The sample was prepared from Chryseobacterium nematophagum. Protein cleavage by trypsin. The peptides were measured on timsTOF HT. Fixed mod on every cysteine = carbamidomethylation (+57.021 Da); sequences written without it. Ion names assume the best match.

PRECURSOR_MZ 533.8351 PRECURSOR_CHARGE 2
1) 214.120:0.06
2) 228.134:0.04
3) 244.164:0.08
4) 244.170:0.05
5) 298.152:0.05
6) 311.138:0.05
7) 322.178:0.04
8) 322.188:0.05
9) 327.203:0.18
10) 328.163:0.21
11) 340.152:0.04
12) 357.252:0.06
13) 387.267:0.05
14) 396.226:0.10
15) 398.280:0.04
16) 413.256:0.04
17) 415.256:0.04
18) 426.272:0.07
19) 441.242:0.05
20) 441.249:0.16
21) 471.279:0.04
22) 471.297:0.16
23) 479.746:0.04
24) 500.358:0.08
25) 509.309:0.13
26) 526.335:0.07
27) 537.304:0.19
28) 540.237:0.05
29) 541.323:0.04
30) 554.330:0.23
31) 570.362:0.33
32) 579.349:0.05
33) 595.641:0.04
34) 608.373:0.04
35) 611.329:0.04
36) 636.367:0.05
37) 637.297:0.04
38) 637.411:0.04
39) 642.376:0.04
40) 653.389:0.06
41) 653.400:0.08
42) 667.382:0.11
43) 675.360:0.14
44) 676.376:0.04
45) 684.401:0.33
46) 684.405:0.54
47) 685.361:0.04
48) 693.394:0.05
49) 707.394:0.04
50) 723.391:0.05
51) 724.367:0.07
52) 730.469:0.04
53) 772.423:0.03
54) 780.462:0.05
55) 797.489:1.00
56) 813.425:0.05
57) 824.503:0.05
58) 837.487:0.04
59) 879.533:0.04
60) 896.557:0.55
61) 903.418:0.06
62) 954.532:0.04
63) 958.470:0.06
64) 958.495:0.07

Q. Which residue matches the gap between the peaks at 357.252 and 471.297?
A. Between the peaks lies a gap of 114.045, matching asparagine (N), for which the residue mass is 114.043.

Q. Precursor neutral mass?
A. By the relation M = (m/z − 1.00728) × 2, M is 1065.656 Da.

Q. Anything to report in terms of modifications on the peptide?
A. None.

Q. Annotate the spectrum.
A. y2 +PK (244.164) | y3 +I (357.252) | y4 +N (471.297) | y5 +V (570.362) | y6 +N (684.405) | y7 +L (797.489) | y8 +V (896.557) | y6-NH3 (667.382) | y7-NH3 (780.462) | y8-NH3 (879.533) | b6-NH3 (579.349) | b7-NH3 (693.394) | internal NV (214.120) | internal LN (228.134) | internal VLN (327.203) | internal NVN (328.163) | internal VLNV (426.272) | internal LNVN (441.249)

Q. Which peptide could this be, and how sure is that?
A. GIVLNVNIPK
Assignment confidence: confident

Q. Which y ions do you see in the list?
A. y2, y3, y4, y5, y6, y7 and y8.

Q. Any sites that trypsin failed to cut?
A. Zero.